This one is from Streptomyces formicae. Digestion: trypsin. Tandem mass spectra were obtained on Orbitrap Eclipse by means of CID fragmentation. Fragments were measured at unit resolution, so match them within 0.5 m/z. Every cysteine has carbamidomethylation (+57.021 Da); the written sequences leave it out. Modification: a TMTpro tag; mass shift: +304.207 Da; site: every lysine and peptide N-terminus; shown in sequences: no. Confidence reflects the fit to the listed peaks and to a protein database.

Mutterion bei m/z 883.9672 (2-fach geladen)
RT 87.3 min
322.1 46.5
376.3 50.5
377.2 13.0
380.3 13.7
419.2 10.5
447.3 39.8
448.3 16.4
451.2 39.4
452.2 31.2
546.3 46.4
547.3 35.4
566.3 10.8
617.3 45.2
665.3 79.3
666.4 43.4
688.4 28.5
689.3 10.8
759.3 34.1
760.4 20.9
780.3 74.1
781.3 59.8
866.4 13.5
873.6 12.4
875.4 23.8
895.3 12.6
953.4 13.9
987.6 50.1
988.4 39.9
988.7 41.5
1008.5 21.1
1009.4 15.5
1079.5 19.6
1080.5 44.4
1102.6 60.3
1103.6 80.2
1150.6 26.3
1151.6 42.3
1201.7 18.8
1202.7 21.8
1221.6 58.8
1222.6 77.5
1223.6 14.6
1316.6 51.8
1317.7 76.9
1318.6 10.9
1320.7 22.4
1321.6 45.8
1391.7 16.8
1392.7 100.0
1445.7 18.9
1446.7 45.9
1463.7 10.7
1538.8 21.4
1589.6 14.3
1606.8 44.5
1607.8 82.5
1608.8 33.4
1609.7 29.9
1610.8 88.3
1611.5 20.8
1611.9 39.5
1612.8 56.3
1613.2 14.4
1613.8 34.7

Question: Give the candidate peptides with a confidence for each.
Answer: AAVAAALDDVDEFR
Estimated confidence: very strong, 99%
Also possible: none found

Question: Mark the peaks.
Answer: 322.1 is y2+; 451.2 is y3+; 566.3 is y4+; 665.3 is y5+; 780.3 is y6+; 895.3 is y7+; 1008.5 is y8+; 1079.5 is y9+; 1150.6 is y10+; 1221.6 is y11+; 1320.7 is y12+; 1391.7 is y13+; 376.3 is b1+; 447.3 is b2+; 546.3 is b3+; 617.3 is b4+; 688.4 is b5+; 759.3 is b6+; 987.6 is b8+; 1102.6 is b9+; 1201.7 is b10+; 1316.6 is b11+; 1445.7 is b12+; 419.2 is a2+; 377.2 is b1+ isotope; 666.4 is y5+ isotope; 689.3 is b5+ isotope; 760.4 is b6+ isotope; 1009.4 is y8+ isotope